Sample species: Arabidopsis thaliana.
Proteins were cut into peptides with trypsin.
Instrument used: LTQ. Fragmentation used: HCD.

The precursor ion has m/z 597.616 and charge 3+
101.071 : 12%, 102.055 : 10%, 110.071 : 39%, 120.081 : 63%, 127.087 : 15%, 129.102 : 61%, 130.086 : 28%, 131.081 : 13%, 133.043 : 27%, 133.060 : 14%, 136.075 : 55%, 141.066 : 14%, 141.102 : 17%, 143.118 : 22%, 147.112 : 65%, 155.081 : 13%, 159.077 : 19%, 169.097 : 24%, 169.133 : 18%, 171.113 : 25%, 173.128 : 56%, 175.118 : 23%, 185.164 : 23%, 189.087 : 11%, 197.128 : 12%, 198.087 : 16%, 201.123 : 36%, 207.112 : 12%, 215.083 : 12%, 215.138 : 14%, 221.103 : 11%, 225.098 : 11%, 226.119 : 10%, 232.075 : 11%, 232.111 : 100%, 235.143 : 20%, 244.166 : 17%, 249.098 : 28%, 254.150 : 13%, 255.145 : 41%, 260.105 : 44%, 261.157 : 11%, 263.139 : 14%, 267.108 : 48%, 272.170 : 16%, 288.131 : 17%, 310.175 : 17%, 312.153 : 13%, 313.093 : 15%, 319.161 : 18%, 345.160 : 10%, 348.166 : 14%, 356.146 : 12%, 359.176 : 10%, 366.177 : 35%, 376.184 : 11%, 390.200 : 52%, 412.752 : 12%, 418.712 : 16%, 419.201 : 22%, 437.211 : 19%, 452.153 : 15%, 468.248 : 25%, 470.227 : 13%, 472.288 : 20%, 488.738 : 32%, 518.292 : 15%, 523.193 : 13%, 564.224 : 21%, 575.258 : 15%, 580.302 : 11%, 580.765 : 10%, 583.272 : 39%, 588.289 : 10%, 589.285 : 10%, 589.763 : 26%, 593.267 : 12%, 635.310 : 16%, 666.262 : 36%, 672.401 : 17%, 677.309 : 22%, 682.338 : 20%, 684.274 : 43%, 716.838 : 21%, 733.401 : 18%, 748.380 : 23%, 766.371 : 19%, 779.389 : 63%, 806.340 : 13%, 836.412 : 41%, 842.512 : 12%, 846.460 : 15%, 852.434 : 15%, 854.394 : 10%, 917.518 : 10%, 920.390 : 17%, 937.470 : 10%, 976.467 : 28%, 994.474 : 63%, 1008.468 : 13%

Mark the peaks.
y1	147.112
y2	310.175
y4	468.248
y5	583.272
y6	682.338
y7	779.389
y7²⁺	390.200
y8	836.412
y8²⁺	418.712
y9	937.470
y10	994.474
b2	267.108
b3	366.177
b4	437.211
b6	684.274
b8	854.394
y1-H2O	129.102
y1-NH3	130.086
y10-H2O	976.467
y10-H2O²⁺	488.738
y12-NH3²⁺	589.285
b2-H2O	249.098
b3-H2O	348.166
b4-H2O	419.201
b6-H2O	666.262
a1	102.055
internal-GPV	254.150
internal-PVD	312.153
imm H	110.071
imm C(cam)	133.043
imm Y	136.075

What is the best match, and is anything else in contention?
EHVAC[Carbamidomethyl]SIGTGPVDSAYK
Probability: 0.99

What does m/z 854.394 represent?
m/z 854.394 is assigned as b8, that is, the first 8 residues (EHVACSIG), charge 1+.

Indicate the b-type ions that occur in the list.
b2, b3, b4, b6 and b8.

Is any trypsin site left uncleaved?
Missed cleavages: none.